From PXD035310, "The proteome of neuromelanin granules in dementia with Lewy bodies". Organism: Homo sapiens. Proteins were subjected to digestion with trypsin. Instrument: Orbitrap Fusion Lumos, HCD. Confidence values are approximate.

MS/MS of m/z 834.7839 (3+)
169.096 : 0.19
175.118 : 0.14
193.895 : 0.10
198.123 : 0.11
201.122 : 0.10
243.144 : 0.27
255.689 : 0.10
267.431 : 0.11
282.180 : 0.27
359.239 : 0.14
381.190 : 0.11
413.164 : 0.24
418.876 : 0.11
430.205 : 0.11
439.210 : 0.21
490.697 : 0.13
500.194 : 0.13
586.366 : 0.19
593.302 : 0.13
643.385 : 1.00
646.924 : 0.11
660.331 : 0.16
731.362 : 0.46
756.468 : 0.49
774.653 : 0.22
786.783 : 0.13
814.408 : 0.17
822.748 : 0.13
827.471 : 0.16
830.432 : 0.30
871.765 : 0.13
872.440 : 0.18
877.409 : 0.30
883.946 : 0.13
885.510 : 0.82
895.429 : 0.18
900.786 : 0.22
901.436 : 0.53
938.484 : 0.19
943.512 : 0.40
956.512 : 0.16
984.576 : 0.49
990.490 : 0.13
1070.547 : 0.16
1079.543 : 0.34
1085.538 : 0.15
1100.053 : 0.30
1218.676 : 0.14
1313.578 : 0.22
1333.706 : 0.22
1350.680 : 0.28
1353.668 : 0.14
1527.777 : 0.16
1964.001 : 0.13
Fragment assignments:
175.118 → y1+
243.144 → b2+
359.239 → y3+
586.366 → y5+
643.385 → y6+
756.468 → y7+
827.471 → b7+
885.510 → y8+
956.512 → b8+
984.576 → y9+
1070.547 → b9+
1218.676 → y11+
1333.706 → y12+
1353.668 → b12-H2O+
Proposed sequence: (cam)-GKFPVQLENVDSFVELGQVALR [tentative, 55%]; else GK(cam)FPVQLENVDSFVELGQVALR [doubtful, 10%]; else anything else [doubtful, 35%]